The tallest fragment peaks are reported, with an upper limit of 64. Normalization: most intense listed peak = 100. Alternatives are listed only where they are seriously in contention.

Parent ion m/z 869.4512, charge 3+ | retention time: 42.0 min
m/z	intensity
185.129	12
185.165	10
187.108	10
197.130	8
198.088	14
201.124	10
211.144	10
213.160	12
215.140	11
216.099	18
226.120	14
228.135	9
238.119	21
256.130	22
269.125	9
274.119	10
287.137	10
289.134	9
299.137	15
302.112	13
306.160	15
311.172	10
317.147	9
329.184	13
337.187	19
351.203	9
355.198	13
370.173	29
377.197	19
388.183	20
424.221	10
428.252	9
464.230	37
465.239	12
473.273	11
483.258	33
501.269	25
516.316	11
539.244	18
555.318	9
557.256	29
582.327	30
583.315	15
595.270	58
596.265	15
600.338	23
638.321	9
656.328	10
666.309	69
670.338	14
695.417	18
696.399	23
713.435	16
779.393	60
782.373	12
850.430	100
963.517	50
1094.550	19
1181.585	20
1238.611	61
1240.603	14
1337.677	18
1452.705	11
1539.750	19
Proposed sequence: ATNTLVLPASVSDVGSMIALAMSAMR (0.99)
Modifications: none; Molecular formula: C110H192N30O36S3; Theoretical neutral mass: 2605.3278 Da; Error: +1.5 ppm; Share of listed intensity explained: 82%; Bond coverage: 18 of 25; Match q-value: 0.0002; Organism: Nitrospira moscoviensis; Precursor neutral mass: 2605.332 Da
Peak assignments:
185.129	12	internal IA
185.165	10	internal LV-28
187.108	10	internal SV
197.130	8	internal TL-18
198.088	14	internal TN-18
201.124	10	unknown
211.144	10	internal LP
213.160	12	internal LV
215.140	11	internal TL
216.099	18	internal TN
226.120	14	unknown
228.135	9	unknown
238.119	21	internal PAS-18
256.130	22	internal PAS
269.125	9	b3-18
274.119	10	unknown
287.137	10	b3
289.134	9	y2-17
299.137	15	internal TNT-18
302.112	13	unknown
306.160	15	y2
311.172	10	internal NTL-18
317.147	9	internal TNT
329.184	13	internal NTL
337.187	19	unknown
351.203	9	unknown
355.198	13	internal PASV
370.173	29	b4-18
377.197	19	y3
388.183	20	b4
424.221	10	unknown
428.252	9	internal NTLV
464.230	37	y4
465.239	12	unknown
473.273	11	a5
483.258	33	b5-18
501.269	25	b5
516.316	11	unknown
539.244	18	unknown
555.318	9	unknown
557.256	29	internal PASVSD
582.327	30	b6-18
583.315	15	b6-17
595.270	58	y5
596.265	15	unknown
600.338	23	b6
638.321	9	unknown
656.328	10	unknown
666.309	69	y6
670.338	14	unknown
695.417	18	b7-18
696.399	23	b7-17
713.435	16	unknown
779.393	60	y7
782.373	12	unknown
850.430	100	y8
963.517	50	y9
1094.550	19	y10
1181.585	20	y11
1238.611	61	y12
1240.603	14	unknown
1337.677	18	y13
1452.705	11	y14
1539.750	19	y15

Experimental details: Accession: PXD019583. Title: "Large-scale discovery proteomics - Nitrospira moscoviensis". This one is from Nitrospira moscoviensis. The sample: strain: M-1; genome: NZ_CP011801.1; material: cells; medium: NOB mineral salts medium with nitrite; setting: membrane bioreactor, steady state; extract: membrane protein fraction (DDM solubilised). Proteolysis was carried out with trypsin. Note that the instrument was Q Exactive.